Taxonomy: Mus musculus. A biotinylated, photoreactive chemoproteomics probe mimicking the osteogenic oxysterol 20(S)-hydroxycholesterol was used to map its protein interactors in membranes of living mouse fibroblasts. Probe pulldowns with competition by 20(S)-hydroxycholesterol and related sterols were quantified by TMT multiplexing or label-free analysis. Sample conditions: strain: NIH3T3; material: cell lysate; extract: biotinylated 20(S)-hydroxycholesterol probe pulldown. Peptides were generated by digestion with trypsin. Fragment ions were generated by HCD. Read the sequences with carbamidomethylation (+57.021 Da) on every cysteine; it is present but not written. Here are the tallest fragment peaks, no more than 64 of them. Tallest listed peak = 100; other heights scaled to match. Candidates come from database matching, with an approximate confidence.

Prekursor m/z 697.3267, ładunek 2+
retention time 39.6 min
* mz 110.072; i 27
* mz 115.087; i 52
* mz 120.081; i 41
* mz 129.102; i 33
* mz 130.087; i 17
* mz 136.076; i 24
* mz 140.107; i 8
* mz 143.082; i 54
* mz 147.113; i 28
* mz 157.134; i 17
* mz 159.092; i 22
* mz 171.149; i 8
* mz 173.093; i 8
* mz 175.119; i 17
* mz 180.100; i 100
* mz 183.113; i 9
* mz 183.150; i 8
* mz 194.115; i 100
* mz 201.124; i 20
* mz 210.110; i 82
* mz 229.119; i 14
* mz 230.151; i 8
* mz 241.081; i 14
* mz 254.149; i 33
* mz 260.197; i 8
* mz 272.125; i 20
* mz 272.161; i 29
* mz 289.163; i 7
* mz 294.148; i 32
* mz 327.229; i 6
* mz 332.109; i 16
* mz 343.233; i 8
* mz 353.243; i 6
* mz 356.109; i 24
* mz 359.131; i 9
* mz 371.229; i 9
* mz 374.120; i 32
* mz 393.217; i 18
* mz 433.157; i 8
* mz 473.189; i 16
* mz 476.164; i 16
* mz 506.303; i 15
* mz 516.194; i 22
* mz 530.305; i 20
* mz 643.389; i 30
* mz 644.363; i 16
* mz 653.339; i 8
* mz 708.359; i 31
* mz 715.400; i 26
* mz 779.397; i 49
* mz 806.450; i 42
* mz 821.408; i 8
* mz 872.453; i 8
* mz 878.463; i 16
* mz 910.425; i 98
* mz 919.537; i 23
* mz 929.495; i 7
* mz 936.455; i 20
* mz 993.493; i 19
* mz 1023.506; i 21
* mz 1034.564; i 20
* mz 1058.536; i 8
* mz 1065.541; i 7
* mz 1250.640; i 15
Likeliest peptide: [+43.0058]-VEEDVASDLVM[+15.9949]K
Confidence: fairly high
Competing matches: -
Modifications: carbamylation on the N-terminus and oxidation on M11; Theoretical neutral mass: 1392.6443 Da; Precursor error: -3.9 ppm; Cleavages seen: 10 of 11; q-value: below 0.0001; Source protein: UDP-glucose:glycoprotein glucosyltransferase 1 (Uggt1, Q6P5E4); Protein positions: 938-949; Neutral mass: 1392.639 Da; Order not shown by the fragments: S7-D8
Peak assignments:
ion	m/z
a1+	115.09
y1-H2O+	129.10
y1-NH3+	130.09
b1+	143.08
y1+	147.11
y2-CH4SO+	230.15
b2+	272.13
y2+	294.15
internal EED-H2O	356.11
internal EED	374.12
y3+	393.22
internal EEDV	473.19
y4+	506.30
b4+	516.19
y6-CH4SO+	644.36
y6+	708.36
y7-CH4SO+	715.40
y7+	779.40
y8+	878.46
y9-CH4SO+	929.50
y9+	993.49
y10-CH4SO+	1058.54